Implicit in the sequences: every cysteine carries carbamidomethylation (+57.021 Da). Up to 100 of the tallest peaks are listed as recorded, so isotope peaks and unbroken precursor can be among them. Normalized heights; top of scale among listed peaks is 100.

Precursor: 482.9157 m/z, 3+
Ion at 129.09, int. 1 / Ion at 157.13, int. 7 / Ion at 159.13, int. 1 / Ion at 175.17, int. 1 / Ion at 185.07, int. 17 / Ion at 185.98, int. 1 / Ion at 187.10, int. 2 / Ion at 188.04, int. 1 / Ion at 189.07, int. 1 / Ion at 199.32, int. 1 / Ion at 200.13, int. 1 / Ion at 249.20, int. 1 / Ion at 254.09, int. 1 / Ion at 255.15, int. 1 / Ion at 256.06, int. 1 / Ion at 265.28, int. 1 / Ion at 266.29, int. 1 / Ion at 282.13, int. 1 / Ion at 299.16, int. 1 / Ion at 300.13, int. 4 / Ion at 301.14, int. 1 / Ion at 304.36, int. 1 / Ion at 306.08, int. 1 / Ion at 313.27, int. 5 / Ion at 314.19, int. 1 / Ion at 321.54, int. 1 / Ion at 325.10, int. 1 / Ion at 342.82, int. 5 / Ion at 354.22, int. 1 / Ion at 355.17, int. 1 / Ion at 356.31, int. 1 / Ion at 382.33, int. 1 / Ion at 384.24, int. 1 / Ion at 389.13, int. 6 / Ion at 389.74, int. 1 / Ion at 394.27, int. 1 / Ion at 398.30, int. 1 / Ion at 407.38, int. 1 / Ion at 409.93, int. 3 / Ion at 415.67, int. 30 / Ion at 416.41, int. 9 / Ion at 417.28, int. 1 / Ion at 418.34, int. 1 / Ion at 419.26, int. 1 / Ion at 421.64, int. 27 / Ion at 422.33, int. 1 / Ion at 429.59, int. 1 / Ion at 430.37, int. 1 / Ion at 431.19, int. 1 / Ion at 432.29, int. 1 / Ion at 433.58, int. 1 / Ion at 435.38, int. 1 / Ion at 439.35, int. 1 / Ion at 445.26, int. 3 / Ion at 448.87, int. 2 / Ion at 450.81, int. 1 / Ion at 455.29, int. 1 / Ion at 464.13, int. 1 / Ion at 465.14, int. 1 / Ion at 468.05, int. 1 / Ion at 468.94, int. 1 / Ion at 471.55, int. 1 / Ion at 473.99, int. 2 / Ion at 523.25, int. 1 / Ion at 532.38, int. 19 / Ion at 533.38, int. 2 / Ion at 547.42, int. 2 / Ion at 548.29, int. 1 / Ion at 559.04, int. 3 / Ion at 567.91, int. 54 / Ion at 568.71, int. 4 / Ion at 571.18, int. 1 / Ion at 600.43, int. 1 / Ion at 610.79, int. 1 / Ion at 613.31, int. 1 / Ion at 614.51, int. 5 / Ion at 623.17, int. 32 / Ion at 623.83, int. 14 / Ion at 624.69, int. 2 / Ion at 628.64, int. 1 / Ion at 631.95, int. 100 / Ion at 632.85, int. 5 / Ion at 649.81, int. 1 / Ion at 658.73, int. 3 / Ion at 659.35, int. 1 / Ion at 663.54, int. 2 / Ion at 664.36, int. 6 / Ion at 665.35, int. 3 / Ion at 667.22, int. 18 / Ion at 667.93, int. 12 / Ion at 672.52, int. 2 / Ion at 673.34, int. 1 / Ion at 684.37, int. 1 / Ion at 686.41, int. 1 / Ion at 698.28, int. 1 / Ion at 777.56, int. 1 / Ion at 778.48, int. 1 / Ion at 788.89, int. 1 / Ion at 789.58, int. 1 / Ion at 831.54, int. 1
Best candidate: LAQATMFHQLMR
Confidence: 0.99
Formula: C63H103N19O16S2; Monoisotopic mass: 1445.7272 Da; Mass error: -1.3 ppm; Intensity explained: 63%; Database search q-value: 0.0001; From protein: Uncharacterized protein (Tb11.01.6285, Q381W9); Location: 9-20; Neutral mass: 1445.725 Da; Residues the ladder does not order: L1-A2, T5-M6, H8-R12
Explained peaks: y5++ (342.82), y6++ (416.41), y8++ (532.38), y9++ (567.91), y10++ (631.95), y10+++ (421.64), b2 (185.07), b3 (313.27), y10-H2O++ or y10-NH3++ (623.17), y11++ or y5-NH3 (667.22)

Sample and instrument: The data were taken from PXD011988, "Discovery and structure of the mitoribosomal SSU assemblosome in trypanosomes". The biological material was derived from Trypanosoma brucei brucei TREU927. Sample details: strain: TREU927; material: affinity-purified mitoribosomal small subunit assembly intermediate. Protein cleavage by trypsin. Recorded on LTQ Orbitrap Elite. Fragments were measured at unit resolution, so match them within 0.5 m/z.